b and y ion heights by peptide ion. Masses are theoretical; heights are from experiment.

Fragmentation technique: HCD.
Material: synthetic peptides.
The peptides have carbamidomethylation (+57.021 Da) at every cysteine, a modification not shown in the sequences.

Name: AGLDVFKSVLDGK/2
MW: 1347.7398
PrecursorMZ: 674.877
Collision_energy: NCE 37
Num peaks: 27
129.0659 9 b2
147.1128 20 y1
204.1343 100 y2
242.1499 22 b3
319.1612 42 y3
357.1768 77 b4
373.7240 2 y7++
432.2453 36 y4
447.2582 8 y8++
456.2453 14 b5
496.7924 7 y9++
531.3137 16 y5
554.3058 14 y10++
603.3137 7 b6
610.8479 6 y11++
618.3457 62 y6
639.3586 12 y12++
731.4086 3 b7
746.4407 44 y7
818.4407 12 b8
893.5091 69 y8
917.5091 5 b9
992.5775 18 y9
1030.5931 1 b10
1107.6045 23 y10
1145.6201 4 b11
1220.6885 1 y11

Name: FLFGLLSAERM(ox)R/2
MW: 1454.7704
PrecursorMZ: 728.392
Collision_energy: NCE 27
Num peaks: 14
175.1190 88 y1
261.1598 76 b2
408.2282 17 b3
465.2496 40 b4
478.2555 100 y3
578.3337 45 b5
598.3162 56 y10++
691.4178 49 b6
765.3672 32 y6
878.4512 29 y7
978.5295 21 b9
1134.6306 19 b10
1195.6252 21 y10
1281.6660 33 b11

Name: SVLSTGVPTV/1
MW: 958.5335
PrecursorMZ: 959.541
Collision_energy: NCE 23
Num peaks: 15
187.1077 1 b2
219.1339 1 y2
300.1918 3 b3
316.1867 49 y3
387.2238 3 b4
415.2551 6 y4
472.2766 3 y5
488.2715 2 b5
545.2930 34 b6
573.3243 6 y6
644.3614 100 b7
660.3563 7 y7
741.4141 3 b8
773.4404 4 y8
842.4618 4 b9

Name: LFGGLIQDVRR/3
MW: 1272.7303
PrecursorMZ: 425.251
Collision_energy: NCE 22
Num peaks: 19
175.1190 1 y1
215.6479 1 y3++
261.1598 6 b2
273.1613 1 y4++
318.1812 1 b3
331.2201 1 y2
337.1906 1 y5++
375.2027 1 b4
393.7327 1 y6++
430.2885 1 y3
450.2747 1 y7++
478.7854 3 y8++
488.2867 1 b5
507.2962 100 y9++
545.3154 1 y4
580.8304 38 y10++
673.3740 1 y5
786.4581 1 y6
844.4564 1 b8

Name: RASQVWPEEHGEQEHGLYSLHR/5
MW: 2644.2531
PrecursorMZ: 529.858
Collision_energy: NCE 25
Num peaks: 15
364.6956 4 b6++
443.2361 14 b4
491.7645 1 y8++
542.3045 35 b5
607.6152 1 y15+++
639.9661 100 y16+++
675.3573 3 y5
701.9926 17 y17+++
713.3471 3 y12++
728.3839 3 b6
735.0154 1 y18+++
781.8766 1 y13++
845.4628 3 y7
846.3979 3 y14++
959.4456 1 y16++

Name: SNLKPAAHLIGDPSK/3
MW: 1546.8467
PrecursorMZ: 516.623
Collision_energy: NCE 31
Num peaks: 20
147.1128 22 y1
202.0822 27 b2
234.1448 12 y2
315.1663 10 b3
331.1976 100 y3
410.2272 47 b8++
433.7402 6 y8++
466.7693 30 b9++
503.2460 16 y5
504.7773 3 y10++
523.3113 7 b10++
553.3036 39 y11++
609.3355 63 b12++
616.3301 25 y6
617.3511 17 y12++
673.8932 5 y13++
682.3882 20 b7
729.4141 18 y7
819.4471 7 b8
1105.6000 4 y11

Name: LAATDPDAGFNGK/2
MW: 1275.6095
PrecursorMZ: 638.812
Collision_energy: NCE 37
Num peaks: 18
147.1128 5 y1
185.1284 100 b2
204.1343 12 y2
256.1656 18 b3
318.1772 27 y3
357.2133 2 b4
403.1956 21 y8++
460.7090 1 y9++
465.2456 12 y4
472.2402 3 b5
522.2671 28 y5
593.3042 41 y6
708.3311 14 y7
805.3839 83 y8
920.4108 10 y9
1021.4585 6 y10
1092.4956 5 y11
1163.5327 2 y12

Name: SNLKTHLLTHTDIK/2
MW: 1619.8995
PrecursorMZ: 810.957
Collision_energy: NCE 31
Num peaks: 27
147.1128 17 y1
202.0822 48 b2
260.1969 38 y2
315.1663 16 b3
375.2238 9 y3
443.2613 5 b4
476.2715 16 y4
544.3090 12 b5
613.3304 18 y5
623.8488 5 b11++
653.8775 14 y11++
681.3622 100 b12++
681.3679 100 b6
710.4196 11 y12++
714.3781 24 y6
737.9042 30 b13++
767.4410 4 y13++
794.4519 17 b7
827.4622 28 y7
907.5359 13 b8
940.5462 20 y8
1008.5837 6 b9
1077.6051 29 y9
1145.6426 7 b10
1178.6528 54 y10
1306.7478 9 y11
1361.7172 26 b12

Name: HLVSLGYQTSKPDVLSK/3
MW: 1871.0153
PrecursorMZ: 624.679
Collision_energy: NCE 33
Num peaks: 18
147.1128 47 y1
234.1448 43 y2
251.1503 100 b2
347.2289 12 y3
350.2187 15 b3
437.2507 8 b4
437.2556 8 y8++
446.2973 12 y4
607.3562 32 b6
658.3770 45 y6
661.8512 15 y12++
713.8699 11 b13++
718.3932 6 y13++
761.9092 24 y14++
763.4041 8 b14++
811.4434 22 y15++
898.4781 10 b8
974.5517 15 y9

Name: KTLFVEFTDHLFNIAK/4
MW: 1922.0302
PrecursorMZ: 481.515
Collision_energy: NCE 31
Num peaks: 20
147.1128 38 y1
218.1499 43 y2
230.1499 5 b2
331.2340 9 y3
343.2340 23 b3
421.7478 37 y7++
445.2769 20 y4
479.2613 19 y8++
490.3024 100 b4
529.7851 41 y9++
589.3708 44 b5
592.3453 32 y5
603.3193 79 y10++
667.8406 40 y11++
705.4294 30 y6
717.3748 3 y12++
718.4134 13 b6
842.4883 11 y7
957.5153 13 y8
1058.5629 10 y9

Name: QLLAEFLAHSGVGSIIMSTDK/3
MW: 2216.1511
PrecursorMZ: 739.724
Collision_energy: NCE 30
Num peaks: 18
147.1128 45 y1
242.1499 37 b2
262.1397 12 y2
355.2340 32 b3
450.2195 32 y4
581.2599 54 y5
666.3348 58 y13++
694.3440 47 y6
701.8534 28 y14++
831.9296 70 y16++
894.4601 10 y8
896.4509 46 y17++
931.9695 71 y18++
951.4816 64 y9
988.5115 100 y19++
1107.5714 46 y11
1194.6035 63 y12
1331.6624 40 y13

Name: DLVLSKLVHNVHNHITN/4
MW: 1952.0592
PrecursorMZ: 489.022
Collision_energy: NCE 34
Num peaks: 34
133.0608 77 y1
229.1183 100 b2
234.1084 72 y2
328.1867 17 b3
347.1925 3 y3
368.1803 3 y6++
417.7145 1 y7++
441.2708 1 b4
474.7359 3 y8++
475.9285 4 y12+++
484.2514 7 y4
503.3082 1 b9++
504.9392 14 y13+++
528.3028 2 b5
536.2986 6 b14+++
542.6339 28 y14+++
543.2654 12 y9++
560.3297 1 b10++
575.6567 26 y15+++
592.7996 8 y10++
598.2944 6 y5
607.6758 1 b16+++
613.3514 2 y16+++
649.3416 13 y11++
713.3891 7 y12++
735.3533 7 y6
756.9052 29 y13++
769.4818 2 b7
803.9443 4 b14++
813.4471 7 y14++
834.4217 3 y7
948.4646 4 y8
1085.5236 3 y9
1184.5919 1 y10

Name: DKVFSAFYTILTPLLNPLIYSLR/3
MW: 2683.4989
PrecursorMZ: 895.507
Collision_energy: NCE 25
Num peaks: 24
175.1190 6 y1
343.1976 7 b3
431.2633 11 y7++
488.2847 7 y8++
530.2609 7 b9++
538.2984 14 y4
586.8030 7 b10++
649.8952 91 y11++
693.8688 22 b12++
700.4190 23 y12++
742.3952 6 b13++
798.9373 10 b14++
861.5193 69 y7
958.4669 10 b8
975.5622 56 y8
1059.5145 15 b9
1088.6462 26 y9
1155.6428 8 b20++
1172.5986 20 b10
1221.1958 20 y21++
1285.6827 19 b11
1298.7831 100 y11
1386.7303 31 b12
1399.8308 24 y12

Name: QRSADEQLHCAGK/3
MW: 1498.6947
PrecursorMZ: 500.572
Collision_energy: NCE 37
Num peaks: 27
147.1128 17 y1
204.1343 27 y2
275.1714 13 y3
279.6352 4 b5++
285.1670 6 b2
286.6341 30 y5++
343.1761 5 y6++
344.1565 14 b6++
372.1990 5 b3
408.1858 9 b7++
435.2020 60 y4
443.2361 8 b4
464.7278 2 b8++
471.7267 2 y8++
533.2573 23 b9++
558.2631 100 b5
572.2609 63 y5
613.2726 13 b10++
648.7911 5 b11++
677.3019 6 b12++
685.3450 24 y6
686.3253 13 y12++
687.3057 61 b6
813.4036 3 y7
815.3642 52 b7
928.4483 34 b8
1065.5072 5 b9